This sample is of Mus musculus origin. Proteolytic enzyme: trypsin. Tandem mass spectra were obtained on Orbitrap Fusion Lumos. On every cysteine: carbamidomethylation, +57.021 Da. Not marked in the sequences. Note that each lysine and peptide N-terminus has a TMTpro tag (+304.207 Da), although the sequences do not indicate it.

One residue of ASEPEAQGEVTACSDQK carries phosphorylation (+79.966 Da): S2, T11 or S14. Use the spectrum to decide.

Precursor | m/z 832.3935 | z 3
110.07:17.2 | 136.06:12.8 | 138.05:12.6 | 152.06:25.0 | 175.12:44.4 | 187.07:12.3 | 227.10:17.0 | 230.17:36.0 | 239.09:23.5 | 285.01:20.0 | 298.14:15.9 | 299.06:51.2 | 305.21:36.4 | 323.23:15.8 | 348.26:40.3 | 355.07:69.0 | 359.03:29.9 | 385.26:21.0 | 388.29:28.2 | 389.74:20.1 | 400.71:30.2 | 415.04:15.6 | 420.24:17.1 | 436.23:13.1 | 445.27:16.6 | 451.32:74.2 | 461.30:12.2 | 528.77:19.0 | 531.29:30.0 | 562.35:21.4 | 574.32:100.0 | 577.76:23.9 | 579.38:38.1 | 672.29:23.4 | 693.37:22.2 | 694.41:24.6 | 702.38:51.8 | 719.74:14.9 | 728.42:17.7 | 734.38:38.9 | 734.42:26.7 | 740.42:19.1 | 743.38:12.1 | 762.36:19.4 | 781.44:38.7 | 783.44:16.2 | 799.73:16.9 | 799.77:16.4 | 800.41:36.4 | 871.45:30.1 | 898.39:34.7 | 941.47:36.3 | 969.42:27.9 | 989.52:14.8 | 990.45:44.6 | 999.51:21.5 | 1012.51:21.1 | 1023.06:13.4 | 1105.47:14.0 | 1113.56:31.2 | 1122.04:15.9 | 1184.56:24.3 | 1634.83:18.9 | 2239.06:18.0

When tested against b5 at 898.39, b6 at 969.42 and y7 at 1113.56, the placement at S2 holds and the placement at T11 does not. The evidence from y4 at 781.44, b5 at 898.39 and y5 at 941.47 fits S2 and not S14. Assigned site S2: AS(+79.97)EPEAQGEVTACSDQK.

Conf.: 99%
Assigned peaks:
- 298.14: internal PEA
- 305.21: tag ion
- 348.26: a1
- 445.27: b2-H3PO4
- 451.32: y1
- 562.35: y2-NH3
- 574.32: b3-H3PO4
- 579.38: y2
- 672.29: b3
- 694.41: y3
- 781.44: y4
- 799.73: precursor-H3PO4^3
- 800.41: b5-H3PO4
- 871.45: b6-H3PO4
- 898.39: b5
- 941.47: y5
- 969.42: b6
- 999.51: b7-H3PO4
- 1012.51: y6
- 1113.56: y7